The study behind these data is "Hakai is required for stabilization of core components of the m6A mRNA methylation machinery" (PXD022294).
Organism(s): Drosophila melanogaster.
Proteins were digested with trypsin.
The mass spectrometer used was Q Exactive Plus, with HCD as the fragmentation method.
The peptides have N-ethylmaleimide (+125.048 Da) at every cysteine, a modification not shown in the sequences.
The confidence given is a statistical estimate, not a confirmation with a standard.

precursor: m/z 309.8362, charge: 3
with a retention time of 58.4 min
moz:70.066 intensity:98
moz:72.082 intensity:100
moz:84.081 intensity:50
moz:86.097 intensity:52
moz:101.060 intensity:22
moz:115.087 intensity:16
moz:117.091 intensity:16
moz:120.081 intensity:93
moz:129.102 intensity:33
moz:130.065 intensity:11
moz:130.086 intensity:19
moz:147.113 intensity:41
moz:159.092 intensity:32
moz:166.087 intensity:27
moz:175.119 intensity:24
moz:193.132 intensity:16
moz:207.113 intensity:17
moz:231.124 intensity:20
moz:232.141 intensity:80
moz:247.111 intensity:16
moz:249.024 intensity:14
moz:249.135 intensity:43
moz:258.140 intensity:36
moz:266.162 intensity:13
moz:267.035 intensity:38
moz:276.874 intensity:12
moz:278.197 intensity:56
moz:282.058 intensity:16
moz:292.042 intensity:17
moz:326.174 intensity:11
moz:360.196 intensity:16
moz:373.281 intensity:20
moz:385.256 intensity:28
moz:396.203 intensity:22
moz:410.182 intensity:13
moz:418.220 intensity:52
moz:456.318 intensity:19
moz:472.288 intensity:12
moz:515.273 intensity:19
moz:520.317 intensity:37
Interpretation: KHFPWGR
Confidence: high, 99%
Could also be: n/a
Modifications: none | Precursor mass error: -0.8 ppm | Explained intensity: 44% | Bonds covered: 5 of 6 | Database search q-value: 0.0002 | From protein: U5 small nuclear ribonucleoprotein 200 kDa helicase (Brr2, Q9VUV9) | Protein positions: 1146-1152 | Organism: Drosophila melanogaster | Residues whose order the peaks leave open: K1-H2
Peak identities: 70.066 imm. P, 120.081 imm. F, 232.141 y2, 418.220 y3, 84.081 imm. K-17, 249.135 b2-17, 258.140 y4^2, 159.092 imm. W, 175.119 y1, 396.203 b3-17, 515.273 y4, 266.162 b2